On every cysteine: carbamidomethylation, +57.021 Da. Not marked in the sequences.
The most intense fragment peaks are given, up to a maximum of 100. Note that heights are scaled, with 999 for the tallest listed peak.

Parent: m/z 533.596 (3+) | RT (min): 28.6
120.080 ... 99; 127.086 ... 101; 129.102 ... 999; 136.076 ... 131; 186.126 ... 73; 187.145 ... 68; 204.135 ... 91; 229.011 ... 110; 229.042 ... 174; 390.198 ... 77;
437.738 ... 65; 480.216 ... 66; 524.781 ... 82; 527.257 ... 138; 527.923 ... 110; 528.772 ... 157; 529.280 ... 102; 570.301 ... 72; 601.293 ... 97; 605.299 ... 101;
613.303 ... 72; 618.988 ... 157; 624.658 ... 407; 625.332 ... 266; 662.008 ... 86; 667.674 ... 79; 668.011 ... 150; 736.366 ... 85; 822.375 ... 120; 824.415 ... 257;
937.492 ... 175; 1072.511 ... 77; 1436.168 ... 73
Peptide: KGPN[+0.9840]GYGFHLHGEKG (confidence 95%)
Modified residues: deamidation on N4; Formula: C72H103N21O21; Species: Homo sapiens
Labelled peaks:
120.080 → imm. F
136.076 → imm. Y
186.126 → b2
204.135 → y2
390.198 → y4
480.216 → b9(2+)
527.257 → y5
527.923 → parent-NH3(3+)
601.293 → y11(2+)
605.299 → b11(2+)
822.375 → b8
1072.511 → b10

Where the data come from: Derived from Homo sapiens. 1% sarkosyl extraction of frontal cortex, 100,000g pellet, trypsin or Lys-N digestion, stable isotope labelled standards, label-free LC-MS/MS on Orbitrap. The sample: material: frontal cortex; clinical group: Alzheimer's disease. Digested with Lys-N. Fragmentation by HCD; spectra measured on Orbitrap Eclipse.